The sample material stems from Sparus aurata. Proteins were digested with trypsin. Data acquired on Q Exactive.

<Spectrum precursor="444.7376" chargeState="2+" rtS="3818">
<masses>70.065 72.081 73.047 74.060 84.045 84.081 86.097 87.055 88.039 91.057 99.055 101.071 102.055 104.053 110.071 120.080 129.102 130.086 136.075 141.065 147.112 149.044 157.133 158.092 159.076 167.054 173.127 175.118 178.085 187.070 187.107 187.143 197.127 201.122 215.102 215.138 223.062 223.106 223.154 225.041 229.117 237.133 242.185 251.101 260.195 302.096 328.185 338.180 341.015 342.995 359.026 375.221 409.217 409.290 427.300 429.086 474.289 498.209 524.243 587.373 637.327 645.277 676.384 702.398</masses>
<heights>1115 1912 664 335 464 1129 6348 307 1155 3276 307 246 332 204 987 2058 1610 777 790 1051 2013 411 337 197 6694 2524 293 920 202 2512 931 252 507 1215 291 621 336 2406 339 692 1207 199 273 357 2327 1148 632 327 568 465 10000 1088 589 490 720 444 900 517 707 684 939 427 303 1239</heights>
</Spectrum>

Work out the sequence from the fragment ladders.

Precursor neutral mass is 887.461 Da (m/z 444.7376, charge state 2+).

y series, read from the C-terminus, starting from water plus a proton (19.018):
y1 147.112: +128.094 = K
y2 260.195: +113.083 = L/I
y3 375.221: +115.026 = D
y4 474.289: +99.068 = V
y5 587.373: +113.084 = L/I
y6 702.398: +115.025 = D
Interval from the last y ion to the full peptide (MH+): 186.07 = possibly W, or A + D, or E + G (order not shown)

b ions in order from the N-terminus, measured from a proton (1.007):
b ion 187.070: +186.063 = possibly W, or A + D, or E + G (order not shown)
b ion 302.096: +115.026 = D

Result: <gap 186.063>DLVDLK, incomplete where a mass is shown. Any L could be I.

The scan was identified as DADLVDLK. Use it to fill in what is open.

186.063 Da is DA, whose residues add up to 186.064.
Peptide mass: 887.460 Da (calculated).

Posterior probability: 99%
Peak assignments: 159.076 a2+, 86.097 Imm-L/I, 187.070 b2+, 260.195 y2+, 147.112 y1+, 72.081 Imm-V, 129.102 y1-H2O+, 702.398 y6+, 88.039 a1+, 302.096 b3+, 84.081 Imm-K-NH3, 375.221 y3+, 474.289 y4+, 130.086 y1-NH3+, 587.373 y5+, 328.185 int DLV, 242.185 y2-H2O+